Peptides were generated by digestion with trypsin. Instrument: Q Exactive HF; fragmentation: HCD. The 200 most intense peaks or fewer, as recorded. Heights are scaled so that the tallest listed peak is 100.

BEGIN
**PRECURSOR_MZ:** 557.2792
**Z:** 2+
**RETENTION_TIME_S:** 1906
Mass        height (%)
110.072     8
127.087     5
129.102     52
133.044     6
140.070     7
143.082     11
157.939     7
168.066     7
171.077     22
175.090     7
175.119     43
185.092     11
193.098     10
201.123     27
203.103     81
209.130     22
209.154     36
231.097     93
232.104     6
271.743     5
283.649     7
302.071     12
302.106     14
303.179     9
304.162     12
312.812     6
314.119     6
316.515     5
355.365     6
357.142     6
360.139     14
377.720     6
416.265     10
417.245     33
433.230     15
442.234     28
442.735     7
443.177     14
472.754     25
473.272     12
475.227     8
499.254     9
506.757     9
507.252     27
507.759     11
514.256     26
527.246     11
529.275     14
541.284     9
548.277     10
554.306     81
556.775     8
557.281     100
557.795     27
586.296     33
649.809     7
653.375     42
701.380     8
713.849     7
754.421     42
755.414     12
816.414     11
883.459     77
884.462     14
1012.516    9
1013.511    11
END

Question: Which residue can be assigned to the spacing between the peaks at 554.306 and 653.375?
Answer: The step is 99.069; valine (V) has residue mass 99.068 and matches it.

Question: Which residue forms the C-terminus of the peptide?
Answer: Residue: arginine (R).

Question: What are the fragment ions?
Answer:
m/z 110.072: Imm-H
m/z 175.119: y(1)+
m/z 201.123: int TV
m/z 203.103: a(2)+
m/z 231.097: b(2)+
m/z 232.104: b(2)+ isotope
m/z 304.162: y(2)+
m/z 360.139: b(3)+
m/z 377.720: y(6)++
m/z 417.245: y(3)+
m/z 433.230: y(7)-H2O++
m/z 442.234: y(7)++
m/z 442.735: y(7)++ isotope
m/z 443.177: b(4)-H2O+
m/z 506.757: y(8)++
m/z 548.277: parent-H2O++
m/z 554.306: y(4)+
m/z 557.281: parent++
m/z 653.375: y(5)+
m/z 754.421: y(6)+
m/z 883.459: y(7)+
m/z 884.462: y(7)+ isotope
m/z 1012.516: y(8)+
m/z 1013.511: y(8)+ isotope

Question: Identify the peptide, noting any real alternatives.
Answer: {"TEETVHIER": 0.99}

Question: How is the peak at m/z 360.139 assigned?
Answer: The peak at m/z 360.139 is assigned to b(3)+, which represents the first 3 residues (TEE), charge 1+.

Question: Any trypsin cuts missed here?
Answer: There are none.

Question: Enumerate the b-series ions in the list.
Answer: b2 and b3.